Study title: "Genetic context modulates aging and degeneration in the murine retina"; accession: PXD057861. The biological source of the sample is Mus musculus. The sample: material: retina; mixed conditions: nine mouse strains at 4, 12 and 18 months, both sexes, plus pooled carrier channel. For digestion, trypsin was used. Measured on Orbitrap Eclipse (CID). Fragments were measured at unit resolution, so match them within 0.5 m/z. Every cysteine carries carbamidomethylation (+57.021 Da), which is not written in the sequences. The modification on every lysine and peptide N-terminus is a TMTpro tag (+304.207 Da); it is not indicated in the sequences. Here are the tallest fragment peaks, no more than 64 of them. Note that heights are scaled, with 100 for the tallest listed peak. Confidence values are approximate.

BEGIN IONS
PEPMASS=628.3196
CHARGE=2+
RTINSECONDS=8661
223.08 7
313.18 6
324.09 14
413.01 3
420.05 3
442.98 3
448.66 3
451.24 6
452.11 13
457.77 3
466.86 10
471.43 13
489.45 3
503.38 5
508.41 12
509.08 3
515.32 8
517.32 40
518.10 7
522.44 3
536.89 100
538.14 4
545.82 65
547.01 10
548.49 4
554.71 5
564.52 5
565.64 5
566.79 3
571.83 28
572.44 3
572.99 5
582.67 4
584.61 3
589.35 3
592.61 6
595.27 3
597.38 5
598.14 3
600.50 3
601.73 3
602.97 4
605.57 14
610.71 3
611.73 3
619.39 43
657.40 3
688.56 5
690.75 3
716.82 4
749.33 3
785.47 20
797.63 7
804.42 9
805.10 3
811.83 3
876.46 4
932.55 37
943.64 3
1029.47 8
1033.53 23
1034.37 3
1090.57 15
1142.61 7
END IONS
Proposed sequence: FFGEFTGF, probability 99%
Chemical formula: C57[13C]7H83N9[15N]2O15
Precursor mass error: +0.1 ppm
Matched intensity: 30%
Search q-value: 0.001
Taxon: Mus musculus
Peptide ends: one end was not made by the enzyme
Order not fixed by the main ion series: G3-E4
Peaks accounted for: 223.08 is y2, 324.09 is y3, 471.43 is y4, 657.40 is y6, 804.42 is y7, 452.11 is b1, 785.47 is b4, 932.55 is b5, 1033.53 is b6, 1090.57 is b7, 619.39 is p-H2O(2+), 1034.37 is b6+i